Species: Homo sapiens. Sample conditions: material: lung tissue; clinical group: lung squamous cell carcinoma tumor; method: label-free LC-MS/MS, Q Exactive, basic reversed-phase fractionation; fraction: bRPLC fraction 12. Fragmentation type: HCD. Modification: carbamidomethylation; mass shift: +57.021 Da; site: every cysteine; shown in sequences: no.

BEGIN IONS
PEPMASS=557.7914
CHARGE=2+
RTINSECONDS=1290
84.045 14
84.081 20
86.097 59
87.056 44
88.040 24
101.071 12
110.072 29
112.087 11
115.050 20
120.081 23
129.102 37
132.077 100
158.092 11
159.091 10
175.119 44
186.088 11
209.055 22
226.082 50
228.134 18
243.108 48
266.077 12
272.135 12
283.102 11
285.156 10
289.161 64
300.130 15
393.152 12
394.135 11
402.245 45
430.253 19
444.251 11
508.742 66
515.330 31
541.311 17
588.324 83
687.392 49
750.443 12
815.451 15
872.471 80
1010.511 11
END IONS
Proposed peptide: NQGQVWIGGR, probability 0.99
Modifications: none | Molecular formula: C48H75N17O14 | Error: +0.3 ppm | Share of listed intensity explained: 62% | Bonds covered: 7 of 9 | Species: Homo sapiens | Observed mass: 1113.568 Da | Order taken from the database: N1-Q2
Explained peaks: immonium Q-NH3 = 84.05, immonium L/I = 86.10, a1 = 87.06, immonium Q = 101.07, immonium R-NH3 = 112.09, GG internal = 115.05, y1-NH3 = 158.09, immonium W = 159.09, y1 = 175.12, QG internal = 186.09, b2-NH3 = 226.08, QV internal = 228.13, b2 = 243.11, a3 = 272.14, b3-NH3 = 283.10, GQV internal = 285.16, y3 = 289.16, b3 = 300.13, y4 = 402.25, y5 = 588.32, y6 = 687.39, y7 = 815.45, y8 = 872.47